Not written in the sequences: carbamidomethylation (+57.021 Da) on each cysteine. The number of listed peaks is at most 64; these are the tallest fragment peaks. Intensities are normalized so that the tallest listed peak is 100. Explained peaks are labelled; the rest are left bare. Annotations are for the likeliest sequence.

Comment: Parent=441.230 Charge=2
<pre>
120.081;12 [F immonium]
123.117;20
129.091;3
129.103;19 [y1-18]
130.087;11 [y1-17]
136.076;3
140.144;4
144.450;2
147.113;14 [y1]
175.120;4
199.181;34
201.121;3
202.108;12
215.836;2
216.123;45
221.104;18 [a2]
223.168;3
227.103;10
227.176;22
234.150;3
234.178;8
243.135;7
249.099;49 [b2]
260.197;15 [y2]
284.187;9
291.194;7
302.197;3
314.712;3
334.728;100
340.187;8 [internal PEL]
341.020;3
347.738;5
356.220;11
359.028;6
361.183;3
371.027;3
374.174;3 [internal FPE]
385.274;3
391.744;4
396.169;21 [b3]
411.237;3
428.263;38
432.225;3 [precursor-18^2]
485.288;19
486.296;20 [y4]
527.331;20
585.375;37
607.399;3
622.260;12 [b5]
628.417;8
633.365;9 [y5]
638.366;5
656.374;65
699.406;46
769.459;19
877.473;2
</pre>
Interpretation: [Gln->pyro-Glu]-QHFPELK [0.95]
Chemical formula: C42H60N10O11 | Calculated mass: 880.4443 Da | Share of listed intensity explained: 26% | Backbone bonds with an ion: 4 of 6 | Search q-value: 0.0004

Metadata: The digest was prepared with trypsin. How were the spectra acquired? On LTQ Orbitrap Elite, using HCD.